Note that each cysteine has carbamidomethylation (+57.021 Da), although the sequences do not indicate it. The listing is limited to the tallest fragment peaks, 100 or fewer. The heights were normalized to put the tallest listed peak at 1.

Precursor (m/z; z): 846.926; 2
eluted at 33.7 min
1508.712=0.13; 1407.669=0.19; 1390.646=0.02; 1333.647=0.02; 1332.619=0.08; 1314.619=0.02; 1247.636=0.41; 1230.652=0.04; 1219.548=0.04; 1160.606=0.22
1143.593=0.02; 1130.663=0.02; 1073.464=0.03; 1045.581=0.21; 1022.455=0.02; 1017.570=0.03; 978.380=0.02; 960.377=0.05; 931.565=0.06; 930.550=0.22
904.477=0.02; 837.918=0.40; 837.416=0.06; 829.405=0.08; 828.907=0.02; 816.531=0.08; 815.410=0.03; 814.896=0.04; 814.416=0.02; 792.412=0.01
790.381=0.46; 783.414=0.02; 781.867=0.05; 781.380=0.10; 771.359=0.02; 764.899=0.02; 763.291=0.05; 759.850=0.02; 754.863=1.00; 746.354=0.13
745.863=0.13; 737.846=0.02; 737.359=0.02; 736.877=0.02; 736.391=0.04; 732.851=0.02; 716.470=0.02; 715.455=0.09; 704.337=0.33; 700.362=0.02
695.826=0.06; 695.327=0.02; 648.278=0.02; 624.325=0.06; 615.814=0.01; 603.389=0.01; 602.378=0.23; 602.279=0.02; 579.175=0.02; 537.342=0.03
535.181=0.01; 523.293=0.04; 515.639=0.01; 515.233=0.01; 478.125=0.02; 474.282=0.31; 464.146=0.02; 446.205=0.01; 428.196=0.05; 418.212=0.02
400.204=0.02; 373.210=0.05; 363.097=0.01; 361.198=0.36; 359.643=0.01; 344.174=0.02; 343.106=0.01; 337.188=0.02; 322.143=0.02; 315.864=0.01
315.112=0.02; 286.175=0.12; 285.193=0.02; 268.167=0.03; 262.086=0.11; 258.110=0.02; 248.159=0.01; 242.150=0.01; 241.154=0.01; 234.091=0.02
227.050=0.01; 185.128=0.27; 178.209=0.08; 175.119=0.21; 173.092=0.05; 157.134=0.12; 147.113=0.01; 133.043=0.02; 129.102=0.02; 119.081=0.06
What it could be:
#1 IATCSDDNTLKIWR 99%
Modified residues: only the fixed ones; Calculated monoisotopic mass: 1691.8301 Da; Neutral mass: 1691.837 Da
Fragment annotation: immonium C(cam) (133.043); a2 (157.134); int(AT) (173.092); y1 (175.119); b2 (185.128); int(TC-28) (234.091); int(TC) (262.086); b3-18 (268.167); b3 (286.175); y2-17 (344.174); y2 (361.198); int(CSD) (363.097); a4 (418.212); b4-18 (428.196); b4 (446.205); int(TCSD) (464.146); y3 (474.282); int(CSDD) (478.125); b5-18 (515.233); y8(2+) (523.293); y4 (602.378); y4+i (603.389); y10-17(2+) (615.814); y10(2+) (624.325); y11-18(2+) (695.327); y11-17(2+) (695.826); y11(2+) (704.337); y5 (715.455); y5+i (716.470); y12-18(2+) (745.863); y12-17(2+) (746.354); y12(2+) (754.863); b7 (763.291); y13-18(2+) (781.380); y13-17(2+) (781.867); y13(2+) (790.381); precursor-18(2+) (837.918); y7 (930.550); y7+i (931.565); b9-18 (960.377); b9 (978.380); y8 (1045.581); b10-18 (1073.464); y9-17 (1143.593); y9 (1160.606); b11 (1219.548); y10 (1247.636); b12-18 (1314.619); y11-17 (1390.646); y11 (1407.669); y12 (1508.712)

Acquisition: Experimental condition: run type: standard; material: synthetic tryptic peptide pool. Data were collected with HCD fragmentation on Orbitrap Fusion ETD. No biological sample was used; the peptides were synthesised.